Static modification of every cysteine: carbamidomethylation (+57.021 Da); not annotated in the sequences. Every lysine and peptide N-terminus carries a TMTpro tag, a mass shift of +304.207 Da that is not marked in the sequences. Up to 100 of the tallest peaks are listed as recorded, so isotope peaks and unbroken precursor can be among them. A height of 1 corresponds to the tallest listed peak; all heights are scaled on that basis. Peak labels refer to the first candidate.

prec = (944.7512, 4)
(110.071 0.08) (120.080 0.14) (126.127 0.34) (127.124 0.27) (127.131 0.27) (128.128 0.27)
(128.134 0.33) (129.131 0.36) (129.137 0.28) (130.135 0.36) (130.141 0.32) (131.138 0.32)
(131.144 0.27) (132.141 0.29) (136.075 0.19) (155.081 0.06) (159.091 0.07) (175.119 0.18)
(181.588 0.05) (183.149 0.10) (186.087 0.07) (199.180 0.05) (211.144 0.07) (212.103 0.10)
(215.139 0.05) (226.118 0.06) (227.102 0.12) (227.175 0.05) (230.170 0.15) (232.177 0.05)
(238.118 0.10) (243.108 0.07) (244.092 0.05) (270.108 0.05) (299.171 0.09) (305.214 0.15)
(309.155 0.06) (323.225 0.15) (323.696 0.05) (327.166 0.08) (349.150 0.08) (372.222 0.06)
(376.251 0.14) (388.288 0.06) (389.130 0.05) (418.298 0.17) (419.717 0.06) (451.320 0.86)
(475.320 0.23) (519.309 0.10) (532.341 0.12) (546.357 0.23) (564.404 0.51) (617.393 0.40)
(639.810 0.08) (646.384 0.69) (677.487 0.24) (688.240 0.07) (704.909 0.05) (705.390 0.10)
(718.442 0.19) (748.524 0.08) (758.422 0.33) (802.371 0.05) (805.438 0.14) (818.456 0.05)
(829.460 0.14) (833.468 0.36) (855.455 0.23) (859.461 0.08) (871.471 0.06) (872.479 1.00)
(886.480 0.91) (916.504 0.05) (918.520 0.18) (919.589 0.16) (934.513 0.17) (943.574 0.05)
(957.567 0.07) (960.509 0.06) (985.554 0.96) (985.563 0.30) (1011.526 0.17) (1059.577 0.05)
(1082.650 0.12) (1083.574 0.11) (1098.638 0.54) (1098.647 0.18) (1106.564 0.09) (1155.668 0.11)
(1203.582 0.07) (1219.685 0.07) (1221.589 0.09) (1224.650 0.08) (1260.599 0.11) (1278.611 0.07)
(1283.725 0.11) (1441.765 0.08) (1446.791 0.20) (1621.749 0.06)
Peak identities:
451.320,y1 +K
564.404,y2 +I
677.487,y3 +L
748.524,y4 +A
919.589,y6 +GN
1082.650,y7 +Y
704.909,y11^2
871.471,y14^2 +EFG
418.298,b1 +I
532.341,b2 +N
646.384,b3 +N
872.479,b5 +PE
985.563,b6 +L
1098.647,b7 +L
1155.668,b8 +G
1283.725,b9 +Q
1446.791,b10 +Y
855.455,b5-17
957.567,a6
212.103,GPG internal
243.108,GNA internal
244.092,DAG internal
299.171,LGQ internal
327.166,PGTA internal
349.150,GQY internal
120.080,immonium F
136.075,immonium Y
305.214,intact tag
126.127,tag reporter
127.124,tag reporter
127.131,tag reporter
128.128,tag reporter
128.134,tag reporter
129.131,tag reporter
129.137,tag reporter
130.135,tag reporter
130.141,tag reporter
131.138,tag reporter
131.144,tag reporter
132.141,tag reporter
Sequence: INNPELLGQYMIDAGTEFGPGTAYGNALIK
Certainty: 99%
Other contenders: none
Formula: C158[13C]14H269N37[15N]4O51S; Error: -0.8 ppm; Explained intensity: 54%; Bond coverage: 17 of 29; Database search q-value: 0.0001; Organism: Mus musculus; Residues whose order the peaks leave open: P4-E5, M11-T16, E17-G19, P20-A23, G25-N26

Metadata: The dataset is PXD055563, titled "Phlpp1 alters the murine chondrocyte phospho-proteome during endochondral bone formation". Species: Mus musculus. Proteins were proteolysed with trypsin. Instrument used: Orbitrap Fusion Lumos.